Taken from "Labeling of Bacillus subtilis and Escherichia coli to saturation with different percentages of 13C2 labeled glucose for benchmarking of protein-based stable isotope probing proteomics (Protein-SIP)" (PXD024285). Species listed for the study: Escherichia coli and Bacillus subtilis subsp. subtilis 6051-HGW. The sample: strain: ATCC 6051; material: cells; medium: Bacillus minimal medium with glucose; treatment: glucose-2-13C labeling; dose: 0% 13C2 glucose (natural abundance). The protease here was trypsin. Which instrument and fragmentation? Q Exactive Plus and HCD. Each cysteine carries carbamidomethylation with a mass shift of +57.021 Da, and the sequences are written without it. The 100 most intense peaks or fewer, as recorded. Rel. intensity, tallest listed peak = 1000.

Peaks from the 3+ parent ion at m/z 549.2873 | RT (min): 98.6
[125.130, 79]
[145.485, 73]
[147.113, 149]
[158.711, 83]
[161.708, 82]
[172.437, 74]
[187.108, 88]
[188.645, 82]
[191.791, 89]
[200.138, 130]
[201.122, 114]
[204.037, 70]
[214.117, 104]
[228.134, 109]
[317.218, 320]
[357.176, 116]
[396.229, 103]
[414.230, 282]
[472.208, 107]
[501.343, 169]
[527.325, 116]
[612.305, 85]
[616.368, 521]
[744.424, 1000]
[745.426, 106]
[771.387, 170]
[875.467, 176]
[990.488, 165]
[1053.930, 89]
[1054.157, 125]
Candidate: ISVNIEDMGADALGIK
Assignment confidence: near certain, 99%
Mods: none
Chemical formula: C70H120N18O25S
Mass error: +0.5 ppm
Share of listed intensity explained: 79%
Bond coverage: 10 of 15
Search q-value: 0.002
Protein match: Flagellin (hag, P02968)
Position in protein: 167-182
Taxon: Bacillus subtilis
Precursor neutral mass: 1644.840 Da
Residues the ladder does not order: I1-S2, V3-N4, G9-A10, A12-L13, G14-I15
Explained peaks: [(147.113, "y1"), (187.108, "int(SV)"), (200.138, "int(NI-CO)"), (201.122, "b2"), (214.117, "int(VN)"), (228.134, "int(NI)"), (317.218, "y3"), (357.176, "int(NIE)"), (396.229, "b4-H2O"), (414.230, "b4"), (501.343, "y5"), (527.325, "b5"), (616.368, "y6"), (744.424, "y8"), (745.426, "y8+i"), (771.387, "b7"), (875.467, "y9"), (990.488, "y10")]